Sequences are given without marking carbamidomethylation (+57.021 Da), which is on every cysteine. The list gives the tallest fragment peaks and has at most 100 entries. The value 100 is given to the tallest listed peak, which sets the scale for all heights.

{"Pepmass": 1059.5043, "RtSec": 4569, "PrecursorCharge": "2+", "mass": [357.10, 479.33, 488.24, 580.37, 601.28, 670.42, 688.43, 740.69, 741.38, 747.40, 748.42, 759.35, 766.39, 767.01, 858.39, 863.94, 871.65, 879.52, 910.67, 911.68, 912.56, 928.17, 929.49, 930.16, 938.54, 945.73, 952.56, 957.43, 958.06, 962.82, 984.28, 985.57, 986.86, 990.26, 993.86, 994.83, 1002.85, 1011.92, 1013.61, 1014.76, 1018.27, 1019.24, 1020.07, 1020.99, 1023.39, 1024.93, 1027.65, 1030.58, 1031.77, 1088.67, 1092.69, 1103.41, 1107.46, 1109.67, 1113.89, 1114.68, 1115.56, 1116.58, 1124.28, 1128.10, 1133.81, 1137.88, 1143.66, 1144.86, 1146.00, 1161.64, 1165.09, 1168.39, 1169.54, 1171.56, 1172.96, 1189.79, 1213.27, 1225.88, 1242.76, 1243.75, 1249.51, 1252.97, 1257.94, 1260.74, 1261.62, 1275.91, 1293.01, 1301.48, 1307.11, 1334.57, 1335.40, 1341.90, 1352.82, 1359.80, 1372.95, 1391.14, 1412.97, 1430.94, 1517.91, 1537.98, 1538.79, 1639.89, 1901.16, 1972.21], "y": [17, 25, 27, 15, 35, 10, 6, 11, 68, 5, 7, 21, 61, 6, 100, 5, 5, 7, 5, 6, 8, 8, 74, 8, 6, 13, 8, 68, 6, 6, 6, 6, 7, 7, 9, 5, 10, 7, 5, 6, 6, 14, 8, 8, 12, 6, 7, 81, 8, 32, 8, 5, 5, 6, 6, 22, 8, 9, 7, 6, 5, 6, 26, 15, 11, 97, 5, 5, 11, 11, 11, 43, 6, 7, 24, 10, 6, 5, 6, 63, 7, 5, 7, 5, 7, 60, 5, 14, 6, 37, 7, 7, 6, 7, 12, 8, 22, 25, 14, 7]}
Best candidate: [+27.9949]-NDVMLSAVVMTYWTNFAK, probable
Molecular formula: C96H144N22O28S2
Bond coverage: 13 of 17
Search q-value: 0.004
Residues the ladder does not order: N1-V3, N15-F16, A17-K18
Annotation:
858.39 b_8
1161.64 y_9
1030.58 y_8
929.49 y_7
741.38 b_7-18
957.43 b_9
1260.74 y_10
766.39 y_6
1334.57 b_12-18
1189.79 b_11
1359.80 y_11
601.28 b_5
1088.67 b_10
488.24 b_4
1143.66 y_9-18
479.33 y_4
1639.89 b_14
1242.76 y_10-18
1538.79 b_13
759.35 b_7
357.10 b_3
580.37 y_5
1144.86 y_9-18+i
1901.16 b_16
1517.91 y_13
1171.56 b_11-18
670.42 b_6-18
1243.75 y_10-18+i
1031.77 y_8+i
912.56 y_7-17
1261.62 y_10+i
1430.94 y_12
748.42 y_6-18
1352.82 b_12
688.43 b_6
1335.40 b_12-18+i
1013.61 y_8-17

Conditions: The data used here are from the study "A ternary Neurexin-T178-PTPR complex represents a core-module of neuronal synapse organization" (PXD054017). The study's record names Mus musculus and Rattus norvegicus. Sample conditions: material: brain membrane fraction; treatment: affinity purification with anti-NLGN2; method: Orbitrap Elite, CID top10. Protease used: trypsin. The fragment scans are low resolution (about ±0.5 m/z).